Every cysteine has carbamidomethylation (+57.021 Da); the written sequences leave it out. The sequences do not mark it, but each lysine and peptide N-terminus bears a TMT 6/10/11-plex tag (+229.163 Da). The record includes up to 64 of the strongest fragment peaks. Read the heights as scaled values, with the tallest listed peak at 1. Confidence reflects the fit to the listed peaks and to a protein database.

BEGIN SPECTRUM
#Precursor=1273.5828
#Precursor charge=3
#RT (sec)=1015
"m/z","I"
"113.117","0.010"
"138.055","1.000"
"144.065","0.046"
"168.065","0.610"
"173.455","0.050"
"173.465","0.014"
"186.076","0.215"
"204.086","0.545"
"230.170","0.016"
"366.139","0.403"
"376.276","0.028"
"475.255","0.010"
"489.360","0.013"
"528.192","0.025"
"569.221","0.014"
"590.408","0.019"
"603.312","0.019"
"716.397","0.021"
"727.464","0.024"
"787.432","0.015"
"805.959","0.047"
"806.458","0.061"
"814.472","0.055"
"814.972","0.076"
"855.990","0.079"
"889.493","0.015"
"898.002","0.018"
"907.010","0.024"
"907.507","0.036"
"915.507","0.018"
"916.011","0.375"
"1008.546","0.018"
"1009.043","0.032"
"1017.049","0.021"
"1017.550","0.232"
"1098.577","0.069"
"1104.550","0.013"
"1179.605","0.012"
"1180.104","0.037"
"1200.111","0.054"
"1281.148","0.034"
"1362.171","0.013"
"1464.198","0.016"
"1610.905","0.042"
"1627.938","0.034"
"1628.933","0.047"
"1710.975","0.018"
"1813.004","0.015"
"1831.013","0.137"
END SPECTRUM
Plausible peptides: {"NMQIAN[Glycan:HexNAc6Hex6]HTLK": "90%"}
Chemical formula: C149[13C]8H262N24[15N]2O79S | Calculated mass: 3817.7213 Da | Error: +1.4 ppm | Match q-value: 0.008 | Organism: Homo sapiens
Ion assignments:
138.06 → HexNAc fragment
144.07 → HexNAc fragment
168.07 → HexNAc-2H2O
186.08 → HexNAc-H2O
204.09 → HexNAc
230.17 → whole tag
366.14 → HexHexNAc
376.28 → y1
475.26 → b2
489.36 → y2
528.19 → Hex2HexNAc
590.41 → y3
603.31 → b3
716.40 → b4
727.46 → y4
787.43 → b5
814.47 → Y0++
814.97 → Y0++ iso1
916.01 → Y1++
1017.55 → Y2++
1098.58 → Y3++
1179.61 → Y4++
1627.94 → Y0
1628.93 → Y0 iso1
1831.01 → Y1

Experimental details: This sample is of Homo sapiens origin. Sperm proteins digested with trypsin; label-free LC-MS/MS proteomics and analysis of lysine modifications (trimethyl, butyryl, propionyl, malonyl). Sample conditions: material: sperm from semen; clinical group: normal. enzyme=trypsin. Note that the data were acquired on Orbitrap Fusion with HCD fragmentation.